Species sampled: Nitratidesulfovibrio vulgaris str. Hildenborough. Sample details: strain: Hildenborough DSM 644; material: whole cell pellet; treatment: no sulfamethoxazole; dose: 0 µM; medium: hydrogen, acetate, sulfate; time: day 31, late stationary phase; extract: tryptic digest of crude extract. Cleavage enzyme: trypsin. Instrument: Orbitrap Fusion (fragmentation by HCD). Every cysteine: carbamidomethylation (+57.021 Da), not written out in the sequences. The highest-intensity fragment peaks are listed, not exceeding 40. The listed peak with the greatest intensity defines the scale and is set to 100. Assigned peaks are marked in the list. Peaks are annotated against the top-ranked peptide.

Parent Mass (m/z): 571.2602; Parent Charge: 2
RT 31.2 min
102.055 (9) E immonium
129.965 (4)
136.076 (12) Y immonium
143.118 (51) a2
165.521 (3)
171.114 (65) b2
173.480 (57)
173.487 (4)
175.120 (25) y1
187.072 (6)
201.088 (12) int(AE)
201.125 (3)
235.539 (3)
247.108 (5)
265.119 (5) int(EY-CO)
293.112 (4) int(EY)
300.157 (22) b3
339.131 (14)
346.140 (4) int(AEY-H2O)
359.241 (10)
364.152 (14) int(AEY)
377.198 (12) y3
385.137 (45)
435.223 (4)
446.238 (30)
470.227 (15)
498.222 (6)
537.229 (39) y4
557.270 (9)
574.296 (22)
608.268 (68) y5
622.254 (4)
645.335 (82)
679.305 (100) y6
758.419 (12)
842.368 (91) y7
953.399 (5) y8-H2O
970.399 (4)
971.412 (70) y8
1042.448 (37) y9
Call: VAEYAACMAR (99%)
Mods: only the fixed ones
Formula: C47H76N14O15S2
Theoretical neutral mass: 1140.5056 Da
Error: +0.2 ppm
Protein match: Response regulator (DVU_0722, Q72E57)
Taxon: Nitratidesulfovibrio vulgaris
Precursor neutral mass: 1140.506 Da
Residues whose order the peaks leave open: M8-A9